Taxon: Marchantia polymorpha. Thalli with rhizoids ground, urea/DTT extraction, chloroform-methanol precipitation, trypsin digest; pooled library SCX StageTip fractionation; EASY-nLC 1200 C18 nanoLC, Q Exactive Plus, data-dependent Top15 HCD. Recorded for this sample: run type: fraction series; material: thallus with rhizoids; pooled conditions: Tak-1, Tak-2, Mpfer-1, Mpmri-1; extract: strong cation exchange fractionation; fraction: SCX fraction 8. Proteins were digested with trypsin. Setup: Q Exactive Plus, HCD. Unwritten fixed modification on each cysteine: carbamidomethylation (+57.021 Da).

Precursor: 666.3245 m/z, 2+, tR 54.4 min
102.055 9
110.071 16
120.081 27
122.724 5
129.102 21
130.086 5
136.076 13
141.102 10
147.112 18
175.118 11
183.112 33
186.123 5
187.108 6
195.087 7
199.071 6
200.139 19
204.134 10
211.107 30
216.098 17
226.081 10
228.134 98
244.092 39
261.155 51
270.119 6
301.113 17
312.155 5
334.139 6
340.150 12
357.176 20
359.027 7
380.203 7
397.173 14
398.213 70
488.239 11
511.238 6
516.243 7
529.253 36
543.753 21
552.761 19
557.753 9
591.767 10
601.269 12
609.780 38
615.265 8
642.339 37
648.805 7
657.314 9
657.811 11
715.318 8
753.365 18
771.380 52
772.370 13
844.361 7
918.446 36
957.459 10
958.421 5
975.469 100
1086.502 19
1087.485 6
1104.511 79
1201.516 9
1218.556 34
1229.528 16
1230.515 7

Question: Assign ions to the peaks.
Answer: [(102.055, "immonium E"), (110.071, "immonium H"), (120.081, "immonium F"), (129.102, "y1-H2O"), (130.086, "y1-NH3"), (147.112, "y1"), (186.123, "y2-H2O"), (187.108, "y2-NH3"), (195.087, "internal HG"), (200.139, "a2"), (204.134, "y2"), (211.107, "b2-NH3"), (216.098, "internal NE-CO"), (226.081, "internal NE-H2O"), (228.134, "b2"), (244.092, "internal NE"), (261.155, "y3"), (301.113, "internal NEG"), (334.139, "internal EGF"), (340.150, "b3-NH3"), (357.176, "b3"), (380.203, "y4-H2O"), (397.173, "b4-NH3"), (398.213, "y4"), (488.239, "y9++"), (529.253, "y5"), (543.753, "y10-H2O++"), (552.761, "y10++"), (601.269, "y11-NH3++"), (609.780, "y11++"), (642.339, "y6"), (657.314, "p-H2O++"), (657.811, "p-NH3++"), (753.365, "y7-H2O"), (771.380, "y7"), (918.446, "y8"), (957.459, "y9-H2O"), (975.469, "y9"), (1086.502, "y10-H2O"), (1087.485, "y10-NH3"), (1104.511, "y10"), (1201.516, "y11-NH3"), (1218.556, "y11")]

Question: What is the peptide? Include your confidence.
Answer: INEGFELMHGGK - 99%